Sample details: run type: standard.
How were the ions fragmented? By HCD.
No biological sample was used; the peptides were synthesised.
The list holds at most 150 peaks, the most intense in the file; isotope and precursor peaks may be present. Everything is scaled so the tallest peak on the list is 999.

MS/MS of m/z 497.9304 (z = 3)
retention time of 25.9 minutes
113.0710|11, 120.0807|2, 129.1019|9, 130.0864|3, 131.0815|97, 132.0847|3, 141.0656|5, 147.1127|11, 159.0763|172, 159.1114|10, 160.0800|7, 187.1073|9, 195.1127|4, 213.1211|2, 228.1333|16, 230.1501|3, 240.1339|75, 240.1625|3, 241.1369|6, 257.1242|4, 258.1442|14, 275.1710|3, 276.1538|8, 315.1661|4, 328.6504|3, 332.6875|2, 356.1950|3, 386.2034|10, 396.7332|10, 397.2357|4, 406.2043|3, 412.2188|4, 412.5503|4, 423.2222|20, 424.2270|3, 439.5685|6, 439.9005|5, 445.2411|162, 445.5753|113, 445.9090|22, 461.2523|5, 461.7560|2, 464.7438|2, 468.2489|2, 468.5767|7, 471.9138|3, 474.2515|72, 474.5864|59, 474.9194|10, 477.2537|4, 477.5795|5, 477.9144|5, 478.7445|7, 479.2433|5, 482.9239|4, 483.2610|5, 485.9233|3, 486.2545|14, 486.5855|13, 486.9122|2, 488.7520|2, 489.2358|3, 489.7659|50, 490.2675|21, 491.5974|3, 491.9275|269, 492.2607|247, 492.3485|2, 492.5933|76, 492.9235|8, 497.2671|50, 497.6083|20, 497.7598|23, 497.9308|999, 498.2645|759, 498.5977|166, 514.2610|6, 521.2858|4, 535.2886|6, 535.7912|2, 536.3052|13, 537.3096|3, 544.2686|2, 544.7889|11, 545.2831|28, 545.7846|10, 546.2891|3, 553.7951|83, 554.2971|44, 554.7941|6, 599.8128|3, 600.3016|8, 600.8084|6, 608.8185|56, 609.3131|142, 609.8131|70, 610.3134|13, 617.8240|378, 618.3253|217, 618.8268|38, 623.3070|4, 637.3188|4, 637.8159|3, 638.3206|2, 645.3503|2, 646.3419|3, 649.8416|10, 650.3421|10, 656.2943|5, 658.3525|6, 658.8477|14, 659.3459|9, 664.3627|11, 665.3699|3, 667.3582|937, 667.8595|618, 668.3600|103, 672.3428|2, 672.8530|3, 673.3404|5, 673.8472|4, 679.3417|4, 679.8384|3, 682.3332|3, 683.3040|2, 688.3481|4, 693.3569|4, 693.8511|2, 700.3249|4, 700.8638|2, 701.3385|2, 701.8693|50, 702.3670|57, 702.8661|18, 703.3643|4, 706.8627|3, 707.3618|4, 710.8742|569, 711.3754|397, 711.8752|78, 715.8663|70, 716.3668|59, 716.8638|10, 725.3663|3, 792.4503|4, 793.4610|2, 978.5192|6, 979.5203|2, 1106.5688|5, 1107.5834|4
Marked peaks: y1 +K 147.11 | y2 +E 276.15 | y3 +F 423.22 | y4 +L 536.31 | y5 +Q 664.36 | y5^2 332.69 | y6^2 +K 396.73 | y7^2 +E 461.25 | y8 +G 978.52 | y8^2 489.77 | y9^2 +Q 553.80 | y10^2 +Q 617.82 | y10^3 412.22 | y11^2 +V 667.36 | y11^3 445.24 | y12^2 +S 710.87 | y12^3 474.25 | b2 +AS 159.08 | b3 +V 258.14 | b4 +Q 386.20 | b5 +Q 514.26 | b7 +GE 700.32 | b9^2 +KQ 478.74 | b10^2 +L 535.29 | b11^2 +F 608.82 | b12^2 +E 673.34 | y1-H2O 129.10 | y1-NH3 130.09 | y9-H2O^2 544.79 | y9-NH3^2 545.28 | y10-NH3^2 609.31 | y11-H2O^2 658.35 | y11-NH3^2 658.85 | y12-H2O^2 701.87 | y12-NH3^2 702.37 | b2-H2O 141.07 | b3-H2O 240.13 | b7-NH3 683.30 | b11-H2O^2 599.81 | b11-NH3^2 600.30 | a2 131.08 | a3 230.15 | precursor-H2O^3 491.93 | precursor^3 497.93 | internal-SV-CO 159.11 | internal-SV 187.11 | internal-VQ 228.13 | internal-QQ 257.12 | internal-SVQ 315.17 | internal-VQQ 356.20 | immonium F 120.08 | a2 13C 132.08 | b2 13C 160.08 | b3-H2O 13C 241.14 | y6^2 13C 397.24 | y10^3 13C 412.55 | y3 13C 424.23 | y11^3 13C 445.58 | y11^3 13C2 445.91 | y7^2 13C 461.76 | y12^3 13C 474.59 | y12^3 13C2 474.92 | b9^2 13C 479.24 | y8^2 13C 490.27 | precursor-H2O^3 13C 492.26 | precursor-H2O^3 13C2 492.59 | precursor-H2O^3 13C3 492.92 | precursor^3 13C 498.26 | precursor^3 13C2 498.60 | b10^2 13C 535.79 | y4 13C 537.31 | y9-NH3^2 13C 545.78 | y9-NH3^2 13C2 546.29 | y9^2 13C 554.30 | y9^2 13C2 554.79 | b11-NH3^2 13C 600.81 | y10-NH3^2 13C 609.81 | y10-NH3^2 13C2 610.31 | y10^2 13C 618.33 | y10^2 13C2 618.83 | y11-NH3^2 13C 659.35 | y5 13C 665.37 | y11^2 13C 667.86 | y11^2 13C2 668.36 | b12^2 13C 673.85 | y12-NH3^2 13C 702.87 | y12-NH3^2 13C2 703.36 | y12^2 13C 711.38 | y12^2 13C2 711.88 | y8 13C 979.52
Peptide: ASVQQGEKQLFEK
Conf.: very strong, 99%
Formula: C65H106N18O22
Precursor error: -2.4 ppm
Order not fixed by the main ion series: none